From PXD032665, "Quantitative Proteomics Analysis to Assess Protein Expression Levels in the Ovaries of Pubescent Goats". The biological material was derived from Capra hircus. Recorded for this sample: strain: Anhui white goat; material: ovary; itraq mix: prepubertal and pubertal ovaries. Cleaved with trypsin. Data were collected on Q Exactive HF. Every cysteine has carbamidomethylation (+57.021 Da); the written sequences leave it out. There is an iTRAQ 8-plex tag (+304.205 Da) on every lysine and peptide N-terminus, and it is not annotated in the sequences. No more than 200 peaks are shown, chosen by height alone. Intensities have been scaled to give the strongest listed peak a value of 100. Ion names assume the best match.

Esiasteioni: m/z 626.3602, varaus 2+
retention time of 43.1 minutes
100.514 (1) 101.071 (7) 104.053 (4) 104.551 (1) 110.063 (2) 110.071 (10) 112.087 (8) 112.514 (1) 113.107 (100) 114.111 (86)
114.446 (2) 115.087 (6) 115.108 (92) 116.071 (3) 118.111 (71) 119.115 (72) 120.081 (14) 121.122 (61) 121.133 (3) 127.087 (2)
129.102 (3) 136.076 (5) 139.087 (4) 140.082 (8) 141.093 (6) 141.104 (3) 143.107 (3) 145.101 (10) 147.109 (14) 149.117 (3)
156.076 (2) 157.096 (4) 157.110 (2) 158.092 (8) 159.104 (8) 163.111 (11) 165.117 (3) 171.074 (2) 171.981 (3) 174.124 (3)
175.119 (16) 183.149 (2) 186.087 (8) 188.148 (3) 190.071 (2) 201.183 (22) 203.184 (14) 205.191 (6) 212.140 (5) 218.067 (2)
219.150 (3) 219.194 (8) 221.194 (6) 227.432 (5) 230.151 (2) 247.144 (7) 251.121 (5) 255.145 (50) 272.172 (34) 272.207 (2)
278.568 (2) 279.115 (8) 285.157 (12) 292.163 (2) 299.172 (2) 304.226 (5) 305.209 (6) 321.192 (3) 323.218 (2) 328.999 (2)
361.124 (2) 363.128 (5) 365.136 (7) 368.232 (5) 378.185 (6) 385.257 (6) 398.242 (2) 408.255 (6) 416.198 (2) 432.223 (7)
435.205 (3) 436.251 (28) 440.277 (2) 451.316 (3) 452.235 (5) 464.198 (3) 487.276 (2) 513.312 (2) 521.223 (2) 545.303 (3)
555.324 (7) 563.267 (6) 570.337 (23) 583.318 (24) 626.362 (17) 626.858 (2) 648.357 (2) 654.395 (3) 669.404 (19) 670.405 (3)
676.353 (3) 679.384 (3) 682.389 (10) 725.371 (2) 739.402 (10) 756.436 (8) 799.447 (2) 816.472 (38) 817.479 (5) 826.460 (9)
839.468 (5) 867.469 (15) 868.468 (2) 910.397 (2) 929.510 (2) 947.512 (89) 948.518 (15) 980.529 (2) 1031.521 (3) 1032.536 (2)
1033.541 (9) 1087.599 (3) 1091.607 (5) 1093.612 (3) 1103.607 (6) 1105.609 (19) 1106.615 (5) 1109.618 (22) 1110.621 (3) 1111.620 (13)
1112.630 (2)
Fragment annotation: 101.071 is imm Q, 104.053 is imm M, 112.087 is imm R-17, 113.107 is reporter, 114.111 is reporter, 115.108 is reporter, 118.111 is reporter, 119.115 is reporter, 121.122 is reporter, 158.092 is y1-17, 175.119 is y1, 255.145 is y2-17, 272.172 is y2, 285.157 is int(VGQ), 299.172 is int(GQI), 368.232 is y3-17, 385.257 is y3, 398.242 is int(VGQI), 408.255 is a1, 432.223 is int(FVGQ), 436.251 is b1, 513.312 is y4, 555.324 is a2, 570.337 is y5, 583.318 is b2, 626.362 is p^2, 626.858 is p^2 13C, 654.395 is a3, 669.404 is y6, 670.405 is y6 13C, 682.389 is b3, 739.402 is b4, 799.447 is y7-17, 816.472 is y7, 817.479 is y7 13C, 867.469 is b5, 868.468 is b5 13C
Rank 1: MFVGQIPR, 0.99
Mods: only the fixed ones | Theoretical neutral mass: 1250.7112 Da | Precursor error: -4.3 ppm | Intensity explained: 61% | Backbone bonds with an ion: 7 of 7 | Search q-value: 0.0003 | Precursor neutral mass: 1250.706 Da | Residues whose order the peaks leave open: none